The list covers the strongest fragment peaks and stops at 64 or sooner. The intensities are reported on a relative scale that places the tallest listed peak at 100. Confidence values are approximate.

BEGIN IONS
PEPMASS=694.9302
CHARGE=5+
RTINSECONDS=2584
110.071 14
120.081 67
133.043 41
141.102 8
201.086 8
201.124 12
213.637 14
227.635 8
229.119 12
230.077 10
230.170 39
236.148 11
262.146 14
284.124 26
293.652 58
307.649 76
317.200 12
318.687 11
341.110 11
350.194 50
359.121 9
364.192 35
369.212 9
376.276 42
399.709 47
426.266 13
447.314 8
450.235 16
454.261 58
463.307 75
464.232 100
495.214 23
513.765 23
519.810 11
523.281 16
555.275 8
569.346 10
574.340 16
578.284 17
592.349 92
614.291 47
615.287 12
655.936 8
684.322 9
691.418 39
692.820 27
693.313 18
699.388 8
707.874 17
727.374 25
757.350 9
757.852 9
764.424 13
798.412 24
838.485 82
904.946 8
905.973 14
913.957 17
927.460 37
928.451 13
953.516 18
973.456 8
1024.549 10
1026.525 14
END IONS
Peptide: (+229.16)-SHC(+57.02)IAEVENDEMPADLPSLAADFVESK(+229.16) plus a potassium ion in place of a proton (+37.956 Da), site not determined, strong
Species: Homo sapiens
Precursor neutral mass: 3469.615 Da
Ion assignments:
110.071: immonium H
120.081: immonium F
133.043: immonium C(cam)
201.086: int AE
201.124: int SL
227.635: b2^2+
229.119: int EV
230.077: int ND
230.170: intact tag
307.649: b3^2+
317.200: b1
341.110: int END-18
359.121: int END
364.192: b4^2+
369.212: int PSLA
376.276: y1
399.709: b5^2+
426.266: a2
454.261: b2
463.307: y2
464.232: b6^2+
513.765: b7^2+
555.275: int PSLAAD
574.340: y3-18
578.284: b8^2+
592.349: y3
614.291: b3
691.418: y4
692.820: b10^2+
727.374: b4
798.412: b5
838.485: y5
904.946: y15-18^2+
913.957: y15^2+
927.460: b6
953.516: y6
1024.549: y7
1026.525: b7

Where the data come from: The sample material stems from Homo sapiens. Experimental condition: material: vitreous humor. Cleavage enzyme: trypsin. Note that the data were acquired on Orbitrap Exploris 480 with HCD fragmentation.